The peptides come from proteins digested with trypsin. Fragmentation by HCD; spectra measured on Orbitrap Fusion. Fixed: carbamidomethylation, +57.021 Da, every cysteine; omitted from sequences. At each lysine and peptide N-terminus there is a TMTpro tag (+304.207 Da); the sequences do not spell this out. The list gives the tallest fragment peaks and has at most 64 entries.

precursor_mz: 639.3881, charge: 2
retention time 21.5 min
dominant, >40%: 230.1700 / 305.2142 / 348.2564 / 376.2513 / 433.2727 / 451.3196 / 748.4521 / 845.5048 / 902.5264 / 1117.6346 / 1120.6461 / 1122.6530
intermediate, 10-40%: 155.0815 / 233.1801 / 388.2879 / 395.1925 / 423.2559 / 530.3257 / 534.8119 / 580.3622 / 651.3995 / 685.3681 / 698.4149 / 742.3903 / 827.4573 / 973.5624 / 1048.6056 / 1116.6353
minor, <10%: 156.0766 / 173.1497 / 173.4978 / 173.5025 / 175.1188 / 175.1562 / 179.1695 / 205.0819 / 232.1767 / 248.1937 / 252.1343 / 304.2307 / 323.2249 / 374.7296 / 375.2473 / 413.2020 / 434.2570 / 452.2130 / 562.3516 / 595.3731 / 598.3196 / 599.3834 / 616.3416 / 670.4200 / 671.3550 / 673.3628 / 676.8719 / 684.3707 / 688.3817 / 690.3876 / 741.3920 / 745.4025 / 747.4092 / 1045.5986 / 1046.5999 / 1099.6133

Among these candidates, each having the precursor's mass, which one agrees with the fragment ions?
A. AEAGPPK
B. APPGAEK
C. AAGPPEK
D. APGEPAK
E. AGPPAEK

E = AGPPAEK.

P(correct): 99%
Annotation:
- b1, 376.2513
- b2, 433.2727
- y6, 902.5264
- y5, 845.5048
- y1, 451.3196
- whole tag, 305.2142
- a1, 348.2564
- y4, 748.4521
- y2, 580.3622
- b6, 827.4573
- b5, 698.4149
- y5++, 423.2559
- b3, 530.3257
- y3, 651.3995
- internal PPAE, 395.1925
- internal GP, 155.0815
- a5, 670.4200
- y4++, 374.7296
- internal GPP, 252.1343
- y2-H2O, 562.3516